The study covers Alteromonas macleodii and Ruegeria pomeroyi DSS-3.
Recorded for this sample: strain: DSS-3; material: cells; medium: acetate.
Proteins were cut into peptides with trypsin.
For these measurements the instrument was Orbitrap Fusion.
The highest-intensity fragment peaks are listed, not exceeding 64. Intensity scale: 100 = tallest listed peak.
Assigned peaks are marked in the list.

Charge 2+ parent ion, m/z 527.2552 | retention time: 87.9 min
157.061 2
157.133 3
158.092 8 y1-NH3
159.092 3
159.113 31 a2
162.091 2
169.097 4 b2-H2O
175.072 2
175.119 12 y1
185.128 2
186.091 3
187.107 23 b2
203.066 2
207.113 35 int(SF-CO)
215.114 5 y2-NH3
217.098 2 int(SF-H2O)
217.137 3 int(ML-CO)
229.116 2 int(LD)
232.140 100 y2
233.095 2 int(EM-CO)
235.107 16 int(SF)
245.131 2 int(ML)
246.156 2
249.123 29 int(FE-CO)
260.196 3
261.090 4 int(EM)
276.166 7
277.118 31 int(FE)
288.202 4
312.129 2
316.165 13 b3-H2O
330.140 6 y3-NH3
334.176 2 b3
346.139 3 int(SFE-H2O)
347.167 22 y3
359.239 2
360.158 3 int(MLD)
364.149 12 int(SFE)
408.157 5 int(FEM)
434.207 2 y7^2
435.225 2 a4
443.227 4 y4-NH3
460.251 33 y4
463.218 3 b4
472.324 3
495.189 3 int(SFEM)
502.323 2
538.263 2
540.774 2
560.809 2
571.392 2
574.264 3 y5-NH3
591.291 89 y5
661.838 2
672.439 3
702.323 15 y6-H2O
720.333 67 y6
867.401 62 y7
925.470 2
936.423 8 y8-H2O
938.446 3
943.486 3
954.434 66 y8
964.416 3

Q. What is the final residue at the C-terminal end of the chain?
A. Arginine (R).

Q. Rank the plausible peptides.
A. VSFEMLDGR
Probability correct: 99%

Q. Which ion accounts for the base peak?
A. m/z 232.140 is assigned as y2, that is, the last 2 residues (GR), charge 1+.

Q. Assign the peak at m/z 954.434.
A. m/z 954.434 represents y8, namely the last 8 residues (SFEMLDGR), charge 1+.